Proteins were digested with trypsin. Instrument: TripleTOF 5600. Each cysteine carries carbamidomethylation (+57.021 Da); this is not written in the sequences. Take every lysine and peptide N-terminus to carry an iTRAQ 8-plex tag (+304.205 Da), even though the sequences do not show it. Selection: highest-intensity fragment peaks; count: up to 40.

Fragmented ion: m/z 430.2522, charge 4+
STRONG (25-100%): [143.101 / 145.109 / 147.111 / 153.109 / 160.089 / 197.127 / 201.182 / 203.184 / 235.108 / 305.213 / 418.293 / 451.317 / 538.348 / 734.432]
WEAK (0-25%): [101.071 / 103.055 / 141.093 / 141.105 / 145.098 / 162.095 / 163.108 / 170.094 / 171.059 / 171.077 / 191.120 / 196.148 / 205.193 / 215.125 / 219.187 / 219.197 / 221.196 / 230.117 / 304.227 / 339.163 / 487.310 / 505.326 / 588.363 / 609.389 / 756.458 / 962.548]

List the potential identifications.
ISTQLDFASK (near certain)

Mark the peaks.
101.071 [imm Q], 305.213 [intact tag], 418.293 [b1], 451.317 [y1], 487.310 [b2-H2O], 505.326 [b2], 538.348 [y2], 588.363 [b3-H2O], 609.389 [y3], 734.432 [b4], 756.458 [y4], 962.548 [b6]

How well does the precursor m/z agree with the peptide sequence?
The theoretical m/z is 430.2541, which gives an error of -4.3 ppm.

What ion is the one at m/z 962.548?
Assignment for m/z 962.548: b6, i.e. the first 6 residues (ISTQLD), charge 1+.